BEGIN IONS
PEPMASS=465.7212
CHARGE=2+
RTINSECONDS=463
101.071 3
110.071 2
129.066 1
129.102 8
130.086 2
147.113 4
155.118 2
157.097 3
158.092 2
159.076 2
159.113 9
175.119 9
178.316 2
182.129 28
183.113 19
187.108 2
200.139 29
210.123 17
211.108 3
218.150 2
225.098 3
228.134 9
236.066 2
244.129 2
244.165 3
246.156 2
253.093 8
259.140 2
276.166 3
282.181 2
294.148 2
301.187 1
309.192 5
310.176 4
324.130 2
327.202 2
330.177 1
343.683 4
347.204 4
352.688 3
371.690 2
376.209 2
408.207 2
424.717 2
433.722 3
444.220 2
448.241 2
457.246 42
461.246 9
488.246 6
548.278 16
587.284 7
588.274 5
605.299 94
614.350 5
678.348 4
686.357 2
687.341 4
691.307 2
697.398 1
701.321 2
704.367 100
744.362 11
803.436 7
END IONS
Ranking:
1. DHAELM(ox)AK - probable, 90%
Modifications: oxidation on M6
Share of listed intensity explained: 15%
Backbone bonds with an ion: 5 of 7
Measured neutral mass: 929.428 Da
Residues the ladder does not order: E4-M6
Matched peaks: 110.071 -> immonium H, 129.102 -> y1-H2O, 130.086 -> y1-NH3, 147.113 -> y1, 200.139 -> y2-H2O, 218.150 -> y2, 225.098 -> a2, 253.093 -> b2, 301.187 -> y3-CH4SO, 324.130 -> b3, 376.209 -> y7-CH4SO^2, 408.207 -> y7^2, 433.722 -> parent-CH4SO^2, 461.246 -> y4-NH3, 614.350 -> y6-CH4SO, 678.348 -> y6
Likely co-fragmented peptide: QVVGSNATR (2+), giving 175.119 -> y1, 228.134 -> b2, 276.166 -> y2, 327.202 -> b3, 347.204 -> y3, 548.278 -> y5, 605.299 -> y6, 704.367 -> y7, 803.436 -> y8

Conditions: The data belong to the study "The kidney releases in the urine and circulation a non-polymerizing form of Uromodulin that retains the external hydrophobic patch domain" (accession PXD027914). Experimental condition: organism: Homo sapiens; method: Orbitrap Fusion Lumos, trypsin digest, EThcD. Proteins were cut into peptides with trypsin. The fragmentation method was HCD.